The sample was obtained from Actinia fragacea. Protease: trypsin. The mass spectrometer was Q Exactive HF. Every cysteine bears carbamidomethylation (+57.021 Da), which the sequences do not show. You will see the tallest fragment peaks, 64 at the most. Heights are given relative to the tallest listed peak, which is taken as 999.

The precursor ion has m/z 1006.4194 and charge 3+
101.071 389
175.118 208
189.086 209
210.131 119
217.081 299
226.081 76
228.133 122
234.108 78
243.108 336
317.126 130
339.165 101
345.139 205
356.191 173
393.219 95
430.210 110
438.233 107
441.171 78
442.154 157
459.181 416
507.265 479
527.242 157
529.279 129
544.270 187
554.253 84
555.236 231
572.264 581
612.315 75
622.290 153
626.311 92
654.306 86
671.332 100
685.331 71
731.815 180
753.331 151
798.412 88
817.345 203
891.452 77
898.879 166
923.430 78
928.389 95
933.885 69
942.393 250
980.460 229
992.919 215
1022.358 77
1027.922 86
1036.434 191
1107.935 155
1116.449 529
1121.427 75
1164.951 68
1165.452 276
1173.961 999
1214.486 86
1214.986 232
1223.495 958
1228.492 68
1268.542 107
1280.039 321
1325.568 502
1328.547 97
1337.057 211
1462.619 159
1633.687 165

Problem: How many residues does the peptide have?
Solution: Length: 27 residues.

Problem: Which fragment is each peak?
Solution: 101.07 Imm-Q | 175.12 y1+ | 189.09 a2+ | 217.08 b2+ | 228.13 internal-NL | 243.11 internal-QN | 345.14 b3+ | 356.19 internal-QNL | 393.22 y3+ | 441.17 b4-H2O+ | 442.15 b4-NH3+ | 459.18 b4+ | 507.27 y4+ | 544.27 a5+ | 554.25 b5-H2O+ | 555.24 b5-NH3+ | 572.26 b5+ | 622.29 y5+ | 654.31 b6-NH3+ | 671.33 b6+ | 731.82 y13++ | 753.33 y6+ | 817.35 y15++ | 898.88 y16++ | 923.43 y8+ | 933.89 y17-NH3++ | 942.39 y17++ | 980.46 y9+ | 992.92 y18++ | 1027.92 y19-NH3++ | 1036.43 y19++ | 1107.94 y20-NH3++ | 1116.45 y20++ | 1164.95 y21-H2O++ | 1165.45 y21-NH3++ | 1173.96 y21++ | 1214.49 y22-H2O++ | 1214.99 y22-NH3++ | 1223.50 y22++ | 1268.54 y11+ | 1280.04 y23++ | 1325.57 y12+ | 1328.55 y24-NH3++ | 1337.06 y24++ | 1462.62 y13+ | 1633.69 y15+

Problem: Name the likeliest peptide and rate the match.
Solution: SEQNLVDCSTSYGNHGCQGGLMDNAFR
Match probability: 99%

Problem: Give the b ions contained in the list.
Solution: b2, b3, b4, b5 and b6.

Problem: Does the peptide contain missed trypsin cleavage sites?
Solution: Missed sites: 0.

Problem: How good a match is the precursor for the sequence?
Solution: The error is -4.4 ppm relative to the theoretical m/z of 1006.4239.